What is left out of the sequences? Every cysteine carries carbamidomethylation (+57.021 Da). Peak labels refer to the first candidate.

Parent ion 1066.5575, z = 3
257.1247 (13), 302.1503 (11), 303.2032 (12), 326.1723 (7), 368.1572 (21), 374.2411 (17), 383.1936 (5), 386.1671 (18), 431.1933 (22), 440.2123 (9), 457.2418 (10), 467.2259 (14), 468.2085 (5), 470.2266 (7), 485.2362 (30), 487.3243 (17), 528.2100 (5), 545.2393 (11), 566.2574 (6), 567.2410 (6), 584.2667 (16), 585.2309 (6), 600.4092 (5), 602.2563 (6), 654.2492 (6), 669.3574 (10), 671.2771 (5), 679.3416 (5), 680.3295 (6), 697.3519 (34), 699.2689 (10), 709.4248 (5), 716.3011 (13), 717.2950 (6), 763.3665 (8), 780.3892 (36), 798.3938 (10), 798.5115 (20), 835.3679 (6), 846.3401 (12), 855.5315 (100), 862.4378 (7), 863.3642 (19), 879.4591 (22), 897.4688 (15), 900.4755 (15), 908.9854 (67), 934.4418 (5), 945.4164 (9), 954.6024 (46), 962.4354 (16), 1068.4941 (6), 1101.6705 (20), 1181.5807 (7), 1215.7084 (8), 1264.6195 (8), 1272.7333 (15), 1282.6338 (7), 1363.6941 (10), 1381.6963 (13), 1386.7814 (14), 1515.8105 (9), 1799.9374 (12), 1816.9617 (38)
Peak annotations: 303.2032 (y(3) +GVK) | 374.2411 (y(4) +A) | 487.3243 (y(5) +L) | 600.4092 (y(6) +I) | 798.5115 (y(8) +PT) | 855.5315 (y(9) +G) | 954.6024 (y(10) +V) | 1101.6705 (y(11) +F) | 1215.7084 (y(12) +N) | 1272.7333 (y(13) +G) | 1386.7814 (y(14) +N) | 1515.8105 (y(15) +E) | 1816.9617 (y(18) +PGF) | 908.9854 (y(18)(2+)) | 386.1671 (b(4)) | 485.2362 (b(5) +V) | 1068.4941 (b(11)) | 1181.5807 (b(12) +I) | 1282.6338 (b(13) +T) | 1381.6963 (b(14) +V) | 1799.9374 (y(18)-17) | 900.4755 (y(18)-17(2+)) | 368.1572 (b(4)-18) | 467.2259 (b(5)-18) | 468.2085 (b(5)-17) | 1264.6195 (b(13)-18) | 1363.6941 (b(14)-18) | 457.2418 (a(5)) | 257.1247 (int(GAQ)) | 302.1503 (int(PGF)) | 326.1723 (int(PLD)) | 383.1936 (int(PLDG)) | 431.1933 (int(PGFE)) | 470.2266 (int(PLDGS)) | 545.2393 (int(PGFEN)) | 584.2667 (int(PLDGSN)) | 602.2563 (int(PGFENG))
Peptide candidates:
1. EGAQVPLDGSNITVPGFENGNFVGPTILAGVK [99%]
Mods: none; Chemical formula: C143H225N37O46; Theoretical neutral mass: 3196.6404 Da; Mass error: +3.2 ppm; Order not fixed by the main ion series: E1-Q4, P6-N11, P15-F17, P25-T26, G30-K32

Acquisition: Digestion enzyme: trypsin. Precursors were fragmented using HCD.